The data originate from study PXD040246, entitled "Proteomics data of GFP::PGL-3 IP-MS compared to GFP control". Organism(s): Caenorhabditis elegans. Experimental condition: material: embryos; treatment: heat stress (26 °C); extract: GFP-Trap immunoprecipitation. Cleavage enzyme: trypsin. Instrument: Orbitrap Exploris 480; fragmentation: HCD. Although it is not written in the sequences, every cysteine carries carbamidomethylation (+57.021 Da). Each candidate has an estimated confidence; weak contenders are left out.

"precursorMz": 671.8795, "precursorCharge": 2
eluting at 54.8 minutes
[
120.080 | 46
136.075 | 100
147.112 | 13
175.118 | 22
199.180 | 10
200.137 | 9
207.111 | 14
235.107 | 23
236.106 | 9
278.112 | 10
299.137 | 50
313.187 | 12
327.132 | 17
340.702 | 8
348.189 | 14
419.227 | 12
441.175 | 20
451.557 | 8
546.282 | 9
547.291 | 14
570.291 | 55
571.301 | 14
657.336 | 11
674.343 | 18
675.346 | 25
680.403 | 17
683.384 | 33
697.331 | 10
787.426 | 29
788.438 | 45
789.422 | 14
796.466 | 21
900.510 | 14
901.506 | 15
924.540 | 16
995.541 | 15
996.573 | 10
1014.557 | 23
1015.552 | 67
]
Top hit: SFLAQLIPNPSR
Assignment confidence: 0.99
Other candidates: none in contention
Modifications: none | Elemental formula: C61H99N17O17 | Precursor error: +2.9 ppm | Matched intensity: 38% | Cleavages seen: 7 of 11 | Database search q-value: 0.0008 | Protein's organism: Caenorhabditis elegans | Neutral mass: 1341.744 Da
What each peak is:
ion	m/z
F immonium	120.080
y1	175.118
a2	207.111
b2	235.107
int. NPS	299.137
int. LAQ	313.187
b3	348.189
b4	419.227
b5	547.291
y5	570.291
y6	683.384
y7	796.466
y8	924.540